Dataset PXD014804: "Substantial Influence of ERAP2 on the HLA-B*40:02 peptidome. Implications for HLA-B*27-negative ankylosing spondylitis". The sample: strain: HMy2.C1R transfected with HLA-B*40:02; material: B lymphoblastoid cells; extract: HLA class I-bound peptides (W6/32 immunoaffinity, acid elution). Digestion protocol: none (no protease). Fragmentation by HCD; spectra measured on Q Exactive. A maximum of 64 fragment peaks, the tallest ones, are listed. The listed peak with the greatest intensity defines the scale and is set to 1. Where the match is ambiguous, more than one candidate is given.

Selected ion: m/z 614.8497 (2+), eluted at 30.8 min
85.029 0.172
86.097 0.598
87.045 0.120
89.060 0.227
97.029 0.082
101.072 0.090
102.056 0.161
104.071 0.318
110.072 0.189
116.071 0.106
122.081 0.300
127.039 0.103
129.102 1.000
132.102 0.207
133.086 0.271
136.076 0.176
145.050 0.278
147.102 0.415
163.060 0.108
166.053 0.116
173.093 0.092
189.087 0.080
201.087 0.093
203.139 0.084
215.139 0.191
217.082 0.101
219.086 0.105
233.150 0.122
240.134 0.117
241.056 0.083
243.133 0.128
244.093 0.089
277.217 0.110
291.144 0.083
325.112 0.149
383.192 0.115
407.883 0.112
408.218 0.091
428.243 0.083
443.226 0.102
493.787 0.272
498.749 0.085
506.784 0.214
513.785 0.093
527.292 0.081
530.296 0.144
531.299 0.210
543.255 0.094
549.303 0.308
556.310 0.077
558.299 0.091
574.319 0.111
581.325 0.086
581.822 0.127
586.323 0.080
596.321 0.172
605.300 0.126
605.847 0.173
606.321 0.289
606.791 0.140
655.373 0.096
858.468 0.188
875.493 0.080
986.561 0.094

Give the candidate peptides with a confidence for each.
LEKGQVKNEAL
Chance of being right: 0.99

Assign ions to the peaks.
  132.102 y1+
  203.139 y2+
  574.319 y5+
  858.468 y8+
  986.561 y9+
  493.787 y9++
  558.299 y10++
  243.133 b2+
  428.243 b4+
  556.310 b5+
  655.373 b6+
  513.785 b9++
  549.303 b10++
  215.139 a2+
  605.847 p-H2O++
  443.226 internal-EKGQ
  86.097 imm L/I
  101.072 imm Q
  102.056 imm E

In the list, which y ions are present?
y1, y2, y5, y8, y9 and y10.

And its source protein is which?
Cell division cycle protein 23 homolog (CDC23, Q9UJX2), residues 141 to 151.